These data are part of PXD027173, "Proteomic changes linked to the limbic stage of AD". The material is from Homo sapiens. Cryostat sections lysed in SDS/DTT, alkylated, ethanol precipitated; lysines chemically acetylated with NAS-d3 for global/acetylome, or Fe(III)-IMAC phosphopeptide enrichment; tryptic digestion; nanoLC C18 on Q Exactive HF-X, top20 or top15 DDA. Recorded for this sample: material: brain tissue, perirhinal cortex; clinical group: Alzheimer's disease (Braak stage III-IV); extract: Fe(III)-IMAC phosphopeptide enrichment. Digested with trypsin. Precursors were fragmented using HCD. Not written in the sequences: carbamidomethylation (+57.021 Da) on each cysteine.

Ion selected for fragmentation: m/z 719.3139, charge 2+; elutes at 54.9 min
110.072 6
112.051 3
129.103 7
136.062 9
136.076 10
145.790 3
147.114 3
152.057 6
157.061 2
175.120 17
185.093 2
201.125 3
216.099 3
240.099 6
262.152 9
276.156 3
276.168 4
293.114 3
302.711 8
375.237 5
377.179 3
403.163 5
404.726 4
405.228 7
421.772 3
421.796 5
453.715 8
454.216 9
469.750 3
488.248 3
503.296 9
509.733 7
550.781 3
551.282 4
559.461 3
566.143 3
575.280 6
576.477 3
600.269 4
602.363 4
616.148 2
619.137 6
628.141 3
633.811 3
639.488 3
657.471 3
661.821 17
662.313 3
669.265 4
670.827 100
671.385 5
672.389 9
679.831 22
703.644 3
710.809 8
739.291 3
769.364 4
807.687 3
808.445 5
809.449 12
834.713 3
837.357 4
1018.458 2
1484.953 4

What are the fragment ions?
y(1) +R 175.120, y(2) +S 262.152, y(3) +I 375.237, y(4) +Q 503.296, y(5) +V 602.363, y(6) +S[+79.9663] 769.364, y(7)^2 +H 453.715, b(2) +[-17.0265]-QQ 240.099, b(3) +Y 403.163, b(5) +EH 669.265, y(6)-H3PO4 671.385, y(7)-H3PO4 808.445, y(7)-H3PO4^2 404.726, y(9)-H3PO4^2 550.781, b(7)-H3PO4 837.357, imm H 110.072, imm Y 136.076, y(7)^2 M+1 454.216

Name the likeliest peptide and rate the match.
[-17.0265]-QQYEHS[+79.9663]VQISR (secure)

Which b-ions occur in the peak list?
b2, b3 and b5.

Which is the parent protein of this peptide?
SEC14-like protein 2 (SEC14L2, O76054), residues 276 to 286.

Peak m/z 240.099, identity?
m/z: 240.099 | Ion: b(2) | Description: the first 2 residues (QQ), charge 1+